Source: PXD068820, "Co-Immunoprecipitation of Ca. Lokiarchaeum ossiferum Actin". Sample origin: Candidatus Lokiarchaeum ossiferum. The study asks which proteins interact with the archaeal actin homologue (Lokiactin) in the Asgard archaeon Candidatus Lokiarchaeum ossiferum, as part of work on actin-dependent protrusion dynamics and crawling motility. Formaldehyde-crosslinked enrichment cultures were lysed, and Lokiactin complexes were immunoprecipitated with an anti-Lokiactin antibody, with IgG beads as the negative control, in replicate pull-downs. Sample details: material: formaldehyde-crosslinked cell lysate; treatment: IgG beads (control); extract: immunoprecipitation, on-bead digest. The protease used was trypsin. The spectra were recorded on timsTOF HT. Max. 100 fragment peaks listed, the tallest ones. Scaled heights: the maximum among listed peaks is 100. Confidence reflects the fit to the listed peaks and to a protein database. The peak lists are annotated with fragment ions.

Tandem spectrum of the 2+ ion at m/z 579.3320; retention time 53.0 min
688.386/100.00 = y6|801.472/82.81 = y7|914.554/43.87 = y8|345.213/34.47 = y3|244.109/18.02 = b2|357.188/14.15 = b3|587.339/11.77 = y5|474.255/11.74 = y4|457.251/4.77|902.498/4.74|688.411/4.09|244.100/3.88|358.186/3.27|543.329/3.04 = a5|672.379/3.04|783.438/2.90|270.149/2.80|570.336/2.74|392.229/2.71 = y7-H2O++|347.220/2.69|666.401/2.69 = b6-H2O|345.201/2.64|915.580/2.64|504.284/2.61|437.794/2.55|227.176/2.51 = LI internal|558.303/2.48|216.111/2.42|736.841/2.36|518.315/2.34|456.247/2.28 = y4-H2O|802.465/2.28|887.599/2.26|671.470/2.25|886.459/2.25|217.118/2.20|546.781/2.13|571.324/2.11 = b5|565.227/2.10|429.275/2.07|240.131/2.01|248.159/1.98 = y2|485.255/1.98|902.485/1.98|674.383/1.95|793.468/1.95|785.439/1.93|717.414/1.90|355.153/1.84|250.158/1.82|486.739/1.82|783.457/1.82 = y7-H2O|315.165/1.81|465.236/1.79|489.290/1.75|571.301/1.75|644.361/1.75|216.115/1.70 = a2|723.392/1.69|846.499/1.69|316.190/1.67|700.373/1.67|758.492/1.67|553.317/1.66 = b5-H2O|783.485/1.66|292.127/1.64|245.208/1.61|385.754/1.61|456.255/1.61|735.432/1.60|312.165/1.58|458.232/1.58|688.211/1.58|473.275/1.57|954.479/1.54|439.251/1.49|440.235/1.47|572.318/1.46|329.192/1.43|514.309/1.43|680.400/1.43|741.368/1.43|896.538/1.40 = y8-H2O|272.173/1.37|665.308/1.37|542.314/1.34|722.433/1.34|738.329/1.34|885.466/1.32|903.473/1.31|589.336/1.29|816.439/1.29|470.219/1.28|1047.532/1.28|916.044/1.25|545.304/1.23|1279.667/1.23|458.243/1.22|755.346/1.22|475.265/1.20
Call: GWLITLEPTK
Confidence: very high, 99%
Modifications: none
Calculated mass: 1156.6492 Da
Error: +0.2 ppm
Cleavages seen: 7 of 9
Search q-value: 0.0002
Stretches of unproven order: G1-W2, T9-K10